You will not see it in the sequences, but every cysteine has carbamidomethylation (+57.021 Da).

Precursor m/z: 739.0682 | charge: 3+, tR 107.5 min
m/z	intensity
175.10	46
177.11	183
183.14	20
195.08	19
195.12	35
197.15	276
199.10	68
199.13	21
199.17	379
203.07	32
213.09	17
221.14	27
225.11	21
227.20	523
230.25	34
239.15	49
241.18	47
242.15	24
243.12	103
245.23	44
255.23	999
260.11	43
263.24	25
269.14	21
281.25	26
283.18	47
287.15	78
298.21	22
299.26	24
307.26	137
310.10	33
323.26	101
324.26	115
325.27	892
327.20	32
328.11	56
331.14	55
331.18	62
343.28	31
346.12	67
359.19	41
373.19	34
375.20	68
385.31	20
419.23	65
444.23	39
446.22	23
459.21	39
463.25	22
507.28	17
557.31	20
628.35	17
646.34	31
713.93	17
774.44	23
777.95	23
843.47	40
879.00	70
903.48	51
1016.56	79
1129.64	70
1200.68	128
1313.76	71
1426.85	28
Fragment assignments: {"359.19": "y3 +PDK", "446.22": "y4 +S", "646.34": "y6 +TV", "774.44": "y7 +K", "903.48": "y8 +E", "1016.56": "y9 +L", "1129.64": "y10 +I", "1200.68": "y11 +A", "1313.76": "y12 +I", "1426.85": "y13 +L", "713.93": "y13++", "777.95": "y14++ +Q", "843.47": "y15++ +M", "879.00": "y16++ +A", "346.12": "b3 +(+42.01)-TSD", "459.21": "b4 +I", "213.09": "b2-H2O", "328.11": "b3-H2O"}
Peptide: (+42.01)-TSDIAMQLIAILEKTVSPDK
ID confidence: probable
PTMs: acetylation on the N-terminus
Theoretical neutral mass: 2214.1817 Da
Mass error: +0.5 ppm
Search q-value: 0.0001
Source protein: Importin subunit beta (Fs(2)Ket, O18388)
Protein's organism: Drosophila melanogaster
Order not fixed by the main ion series: T1-D3, T15-V16, P18-K20

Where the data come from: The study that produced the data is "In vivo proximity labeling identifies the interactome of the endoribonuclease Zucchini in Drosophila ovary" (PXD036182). The biological source of the sample is Drosophila melanogaster. Conditions of this sample: material: ovary; genotype: transgenic Zucchini-TurboID; treatment: bait: Zucchini-TurboID; extract: streptavidin-enriched biotinylated peptides. enzyme=trypsin. Instrument: Orbitrap Eclipse; fragmentation: HCD.